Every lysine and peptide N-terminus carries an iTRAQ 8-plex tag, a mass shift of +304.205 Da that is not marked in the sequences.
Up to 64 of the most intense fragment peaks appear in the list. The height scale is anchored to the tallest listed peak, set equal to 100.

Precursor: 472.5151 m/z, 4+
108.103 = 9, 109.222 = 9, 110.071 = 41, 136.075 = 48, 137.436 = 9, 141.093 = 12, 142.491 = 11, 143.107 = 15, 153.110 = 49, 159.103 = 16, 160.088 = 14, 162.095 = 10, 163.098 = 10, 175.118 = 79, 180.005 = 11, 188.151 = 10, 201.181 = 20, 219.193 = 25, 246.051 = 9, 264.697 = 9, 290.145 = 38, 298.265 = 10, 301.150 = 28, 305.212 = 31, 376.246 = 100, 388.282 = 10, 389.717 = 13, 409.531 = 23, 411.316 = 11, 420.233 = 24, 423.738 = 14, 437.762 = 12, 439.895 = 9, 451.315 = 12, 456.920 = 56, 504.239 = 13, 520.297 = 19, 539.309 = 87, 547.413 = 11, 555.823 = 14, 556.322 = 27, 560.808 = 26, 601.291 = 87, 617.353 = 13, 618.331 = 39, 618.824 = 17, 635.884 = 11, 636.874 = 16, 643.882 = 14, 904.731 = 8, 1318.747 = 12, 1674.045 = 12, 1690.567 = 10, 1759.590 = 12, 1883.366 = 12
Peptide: AYLDSKPVN[Deamidated]DR (prob. 99%)
Intensity explained: 47%; Bonds covered: 8 of 10; Organism: Phaeodactylum tricornutum; Neutral mass: 1886.031 Da
Interpreted peaks: b1 (376.246), b2 (539.309), y5 (601.291), y1 (175.118), imm Y (136.075), y8(2+) (618.331), y2 (290.145), intact tag (305.212), y5(2+) (301.150), y7(2+) (560.808), b6(2+) (643.882), y4 (504.239)

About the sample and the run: Biological source: Phaeodactylum tricornutum. Trypsin digestion, iTRAQ 8-plex labelling, fractionation, IMAC phosphopeptide enrichment for phospho runs, LC-MS/MS on LTQ Orbitrap Velos or Velos Pro. For digestion, trypsin was used. The mass spectrometer was LTQ Orbitrap Velos.